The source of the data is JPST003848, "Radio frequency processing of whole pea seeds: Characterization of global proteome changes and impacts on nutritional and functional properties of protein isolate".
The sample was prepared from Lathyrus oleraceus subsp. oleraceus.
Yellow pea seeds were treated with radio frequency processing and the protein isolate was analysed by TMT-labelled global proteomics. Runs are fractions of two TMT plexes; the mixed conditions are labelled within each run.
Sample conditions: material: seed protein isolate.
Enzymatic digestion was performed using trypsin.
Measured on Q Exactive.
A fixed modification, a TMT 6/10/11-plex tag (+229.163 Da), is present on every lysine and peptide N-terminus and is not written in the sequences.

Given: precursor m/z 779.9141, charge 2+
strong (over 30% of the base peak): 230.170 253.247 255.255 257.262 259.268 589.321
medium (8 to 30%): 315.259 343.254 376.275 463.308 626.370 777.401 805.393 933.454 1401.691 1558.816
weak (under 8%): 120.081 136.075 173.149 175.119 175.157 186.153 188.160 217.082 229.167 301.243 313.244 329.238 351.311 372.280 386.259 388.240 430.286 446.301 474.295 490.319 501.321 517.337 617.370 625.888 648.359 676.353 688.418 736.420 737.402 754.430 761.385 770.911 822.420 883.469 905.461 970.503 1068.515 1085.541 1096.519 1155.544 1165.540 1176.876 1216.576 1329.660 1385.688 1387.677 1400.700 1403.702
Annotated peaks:
- y1, 376.275
- y2, 463.308
- y3, 626.370
- y4, 754.430
- y5, 883.469
- y6, 970.503
- y8, 1216.576
- b1, 343.254
- b2, 474.295
- b3, 589.321
- b4, 676.353
- b5, 805.393
- b6, 933.454
- b7, 1096.519
- y4-H2O, 736.420
- y4-NH3, 737.402
- b8-H2O, 1165.540
- a1, 315.259
- a2, 446.301
- a4, 648.359
- a5, 777.401
- a6, 905.461
- a7, 1068.515
- precursor-H2O++, 770.911
- precursor, 1558.816
- imm. Y, 136.075
- intact tag, 230.170
Rank 1: LMDSEQYSK
Estimated confidence: confident
Theoretical neutral mass: 1557.8114 Da
Matched intensity: 42%
Source protein: Glycine cleavage system H protein (KIW84_073349, A0A9D4ZVG3)
Neutral mass: 1557.814 Da